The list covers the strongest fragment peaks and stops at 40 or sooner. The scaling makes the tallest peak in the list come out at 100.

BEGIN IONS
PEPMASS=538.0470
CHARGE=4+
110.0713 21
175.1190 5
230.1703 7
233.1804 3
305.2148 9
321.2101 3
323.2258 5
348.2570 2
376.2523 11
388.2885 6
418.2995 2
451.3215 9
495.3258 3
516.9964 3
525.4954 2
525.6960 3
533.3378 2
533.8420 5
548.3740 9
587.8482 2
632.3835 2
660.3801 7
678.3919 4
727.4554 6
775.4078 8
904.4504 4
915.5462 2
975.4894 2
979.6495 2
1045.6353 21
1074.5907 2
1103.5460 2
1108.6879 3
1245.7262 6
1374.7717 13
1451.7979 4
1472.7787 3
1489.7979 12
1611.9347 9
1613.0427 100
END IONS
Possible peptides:
  (tmtpro)-AFHN(deam)EAQVNPERK(tmtpro) (confidence 99%)
Mods: a TMTpro tag on the N-terminus, deamidation on N4 and a TMTpro tag on K13
Molecular formula: C82[13C]14H151N23[15N]4O28
Precursor error: +0.7 ppm
Cleavages seen: 7 of 12
Protein match: T-complex protein 1 subunit alpha (Tcp1, P11983)
Protein positions: 469-481
Organism: Mus musculus
Observed mass: 2148.159 Da
Order taken from the database: F2-H3, V8-R12
What each peak is: 110.0713 = immonium H, 1374.7717 = y9, 1489.7979 = y10, 376.2523 = b1, 451.3215 = y1, 305.2148 = tag ion, 775.4078 = b4, 660.3801 = b3, 1245.7262 = y8, 904.4504 = b5, 1472.7787 = y10-NH3, 495.3258 = a2, 975.4894 = b6, 1103.5460 = b7, 348.2570 = a1, 587.8482 = y7++, 632.3835 = a3

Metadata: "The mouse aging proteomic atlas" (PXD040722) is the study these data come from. Derived from Mus musculus. Experimental condition: strain: C57BL/6J; genotype: wild type; mixed in run: ages 6, 15, 24 and 30 months. Peptides were generated by digestion with trypsin. What were the spectra measured on? Orbitrap Fusion Lumos.